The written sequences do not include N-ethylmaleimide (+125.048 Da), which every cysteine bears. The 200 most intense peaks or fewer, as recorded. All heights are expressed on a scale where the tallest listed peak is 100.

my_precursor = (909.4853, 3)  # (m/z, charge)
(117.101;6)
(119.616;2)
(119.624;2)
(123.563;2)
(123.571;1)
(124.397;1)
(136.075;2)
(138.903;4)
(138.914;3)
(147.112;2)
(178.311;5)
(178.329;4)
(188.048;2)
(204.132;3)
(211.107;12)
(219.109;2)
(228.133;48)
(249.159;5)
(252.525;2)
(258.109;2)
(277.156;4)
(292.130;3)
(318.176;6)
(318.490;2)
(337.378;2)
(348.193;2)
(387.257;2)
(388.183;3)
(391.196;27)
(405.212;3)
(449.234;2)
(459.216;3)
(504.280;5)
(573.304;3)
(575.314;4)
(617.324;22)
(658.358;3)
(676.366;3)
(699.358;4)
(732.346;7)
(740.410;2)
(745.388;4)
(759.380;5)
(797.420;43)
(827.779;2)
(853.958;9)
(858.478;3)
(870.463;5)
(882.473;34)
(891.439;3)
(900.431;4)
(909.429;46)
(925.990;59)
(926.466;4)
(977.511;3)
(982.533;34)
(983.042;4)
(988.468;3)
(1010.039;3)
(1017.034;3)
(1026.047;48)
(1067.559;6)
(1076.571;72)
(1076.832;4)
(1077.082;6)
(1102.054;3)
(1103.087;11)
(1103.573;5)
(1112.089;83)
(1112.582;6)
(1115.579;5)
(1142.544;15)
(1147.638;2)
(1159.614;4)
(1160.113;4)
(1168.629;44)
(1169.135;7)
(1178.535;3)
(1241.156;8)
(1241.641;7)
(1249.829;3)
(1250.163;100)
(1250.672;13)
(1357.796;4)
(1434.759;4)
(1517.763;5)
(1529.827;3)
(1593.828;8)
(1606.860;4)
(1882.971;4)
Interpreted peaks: y1 +K 147.112, y2 +G 204.132, y3 +N 318.176, y6 +GLE 617.324, y7 +D 732.346, y9 +QQ 988.468, y11 +PG 1142.544, y13 2+ +RV 699.358, y15 +PV 1593.828, y15 2+ 797.420, y16 2+ +L 853.958, y17 2+ +G 882.473, y18 2+ +S 925.990, y19 2+ +L 982.533, y20 2+ +S 1026.047, y21 2+ +T 1076.571, y22 2+ +A 1112.089, y23 2+ +L 1168.629, y24 2+ +Y 1250.163, b2 +VQ 228.133, b3 +Y 391.196, b4 +L 504.280, b5 +A 575.314, b6 +T 676.366, y20-H2O 2+ 1017.034, y21-H2O 2+ 1067.559, y22-H2O 2+ 1103.087, y22-NH3 2+ 1103.573, y23-H2O 2+ 1159.614, y24-H2O 2+ 1241.156, y24-NH3 2+ 1241.641, b2-NH3 211.107, b6-H2O 658.358, b7-H2O 745.388, b8-H2O 858.478, internal YL-CO 249.159, internal YL 277.156, internal QY 292.130, internal YLA 348.193, internal QYL 405.212, imm(Y) 136.075, y19 2+ M+1 983.042, y21 2+ M+1 1077.082, y22 2+ M+1 1112.582, y23-H2O 2+ M+1 1160.113, y23 2+ M+1 1169.135, y24 2+ M+1 1250.672
Peptide matches:
#1 VQYLATSLSGLPVRVPGQQDGLENGK	0.99
Modified residues: none
Formula: C119H196N34O39
Theoretical neutral mass: 2725.4399 Da
Mass error: -2.1 ppm
Matched intensity: 82%
Cleavages seen: 18 of 25
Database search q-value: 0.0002

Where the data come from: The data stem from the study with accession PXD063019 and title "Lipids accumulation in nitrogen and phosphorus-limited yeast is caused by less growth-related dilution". The study's record names Yarrowia lipolytica and Rhodotorula toruloides. Sample conditions: strain: IFO0880; material: cells; method: label-free data-dependent acquisition, Orbitrap Fusion Lumos. Cleavage enzyme: trypsin. Acquired with HCD fragmentation.